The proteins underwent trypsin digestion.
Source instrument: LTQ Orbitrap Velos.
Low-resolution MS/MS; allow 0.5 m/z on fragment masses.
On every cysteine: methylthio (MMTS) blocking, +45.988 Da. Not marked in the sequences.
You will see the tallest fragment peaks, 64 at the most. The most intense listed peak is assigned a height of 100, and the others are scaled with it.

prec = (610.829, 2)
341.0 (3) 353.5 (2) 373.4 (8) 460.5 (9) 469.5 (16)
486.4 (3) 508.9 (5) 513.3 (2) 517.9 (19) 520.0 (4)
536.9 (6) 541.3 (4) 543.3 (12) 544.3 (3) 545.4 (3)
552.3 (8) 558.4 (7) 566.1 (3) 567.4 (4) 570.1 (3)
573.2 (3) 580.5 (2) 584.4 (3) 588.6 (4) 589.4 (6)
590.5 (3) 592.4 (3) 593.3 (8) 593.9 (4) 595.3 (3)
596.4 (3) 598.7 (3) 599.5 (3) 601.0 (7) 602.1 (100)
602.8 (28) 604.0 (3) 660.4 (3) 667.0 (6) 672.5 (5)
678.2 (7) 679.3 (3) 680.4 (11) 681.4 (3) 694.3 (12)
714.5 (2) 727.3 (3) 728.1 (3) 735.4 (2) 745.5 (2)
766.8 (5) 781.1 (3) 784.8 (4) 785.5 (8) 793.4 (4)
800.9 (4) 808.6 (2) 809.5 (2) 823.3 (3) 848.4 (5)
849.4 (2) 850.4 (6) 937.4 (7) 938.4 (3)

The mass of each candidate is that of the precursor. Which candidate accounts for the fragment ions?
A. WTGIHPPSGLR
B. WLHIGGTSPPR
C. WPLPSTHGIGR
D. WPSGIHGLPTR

WPSGIHGLPTR, labeled D. Ion types: b and y; matched: 2 for A, 2 for B, 4 for C and 14 for D.

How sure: secure
Matched peaks:
543.3,y5
680.4,y6
793.4,y7
850.4,y8
937.4,y9
469.5,y9^2
517.9,y10^2
678.2,b6
848.4,b8
602.1,p-H2O^2
602.8,p-NH3^2
544.3,y5 iso1
679.3,b6 iso1
681.4,y6 iso1
849.4,b8 iso1
938.4,y9 iso1